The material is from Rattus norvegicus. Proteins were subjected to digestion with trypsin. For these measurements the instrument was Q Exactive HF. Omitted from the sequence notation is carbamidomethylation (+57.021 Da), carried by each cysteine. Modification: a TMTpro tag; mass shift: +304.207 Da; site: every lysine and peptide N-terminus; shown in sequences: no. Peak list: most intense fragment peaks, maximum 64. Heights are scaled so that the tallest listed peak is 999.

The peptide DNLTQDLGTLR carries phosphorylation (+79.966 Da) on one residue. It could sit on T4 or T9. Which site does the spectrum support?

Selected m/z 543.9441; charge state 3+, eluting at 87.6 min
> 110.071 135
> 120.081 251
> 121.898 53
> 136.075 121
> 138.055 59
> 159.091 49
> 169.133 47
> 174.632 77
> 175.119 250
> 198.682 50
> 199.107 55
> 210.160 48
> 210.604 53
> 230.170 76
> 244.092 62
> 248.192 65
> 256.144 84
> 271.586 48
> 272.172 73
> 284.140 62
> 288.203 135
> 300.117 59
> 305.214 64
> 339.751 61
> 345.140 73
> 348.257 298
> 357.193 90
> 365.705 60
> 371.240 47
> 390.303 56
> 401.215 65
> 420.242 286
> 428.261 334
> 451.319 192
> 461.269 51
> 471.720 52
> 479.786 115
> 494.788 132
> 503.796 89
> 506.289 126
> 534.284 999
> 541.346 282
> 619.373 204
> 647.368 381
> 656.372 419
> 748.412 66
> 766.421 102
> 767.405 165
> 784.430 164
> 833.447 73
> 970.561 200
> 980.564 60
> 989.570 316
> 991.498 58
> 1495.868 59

ion(s): b4 at 748.412 and b6 at 991.498 | fits: T9 | does not fit: T4. The site is T9, and the peptide is written DNLTQDLGT[Phospho]LR.

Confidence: firm
Assigned peaks:
mz,ion
534.284,b2
656.372,y6-H3PO4
647.368,b3
428.261,y4-H3PO4
420.242,b1
541.346,y5-H3PO4
175.119,y1
619.373,a3
784.430,y7-H3PO4
288.203,y2
506.289,a2
345.140,int(TQD)
748.412,b4
305.214,cleaved tag
244.092,int(QD)
991.498,b6
371.240,y3-H3PO4